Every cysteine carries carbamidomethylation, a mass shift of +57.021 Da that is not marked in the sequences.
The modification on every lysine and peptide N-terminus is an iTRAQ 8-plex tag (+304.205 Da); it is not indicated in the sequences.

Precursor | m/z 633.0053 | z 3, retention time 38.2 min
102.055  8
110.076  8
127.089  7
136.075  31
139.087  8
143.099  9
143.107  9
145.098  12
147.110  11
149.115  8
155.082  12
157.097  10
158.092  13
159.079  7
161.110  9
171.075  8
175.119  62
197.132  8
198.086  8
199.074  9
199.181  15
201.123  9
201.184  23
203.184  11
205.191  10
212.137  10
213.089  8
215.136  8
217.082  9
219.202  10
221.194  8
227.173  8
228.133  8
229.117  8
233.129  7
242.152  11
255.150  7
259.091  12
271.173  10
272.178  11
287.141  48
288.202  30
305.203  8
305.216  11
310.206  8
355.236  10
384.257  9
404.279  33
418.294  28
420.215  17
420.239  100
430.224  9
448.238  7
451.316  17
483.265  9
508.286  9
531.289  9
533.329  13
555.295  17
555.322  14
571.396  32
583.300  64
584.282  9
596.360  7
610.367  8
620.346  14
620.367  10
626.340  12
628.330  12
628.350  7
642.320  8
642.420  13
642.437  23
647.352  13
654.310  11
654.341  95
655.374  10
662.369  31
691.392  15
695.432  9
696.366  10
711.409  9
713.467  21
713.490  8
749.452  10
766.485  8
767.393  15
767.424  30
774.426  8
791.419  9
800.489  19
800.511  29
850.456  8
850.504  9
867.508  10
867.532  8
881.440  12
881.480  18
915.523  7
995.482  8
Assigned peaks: 420.239 [b1] | 654.341 [b3] | 583.300 [b2] | 175.119 [y1] | 571.396 [y5] | 136.075 [Imm-Y] | 767.424 [b4] | 288.202 [y2] | 642.437 [y6] | 713.467 [y7] | 800.489 [y8] | 158.092 [y1-NH3] | 626.340 [a3] | 242.152 [int. AGL] | 271.173 [y2-NH3] | 355.236 [int. AGLL] | 384.257 [y3-NH3] | 915.523 [y9]
Match: DYALNTDSAAGLLIR
Assignment confidence: 90%
Other contenders: none
Modifications: only the fixed ones
Error: -16.8 ppm
Cleavages seen: 11 of 14
Protein: Rap-GAP domain-containing protein (RALGAPB, A0ABI7YIC5)
Species: Felis catus

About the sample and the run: Sample source (organism): Felis catus. Conditions of this sample: time: 7 days post-infection. Digested with trypsin. MS used: TripleTOF 5600.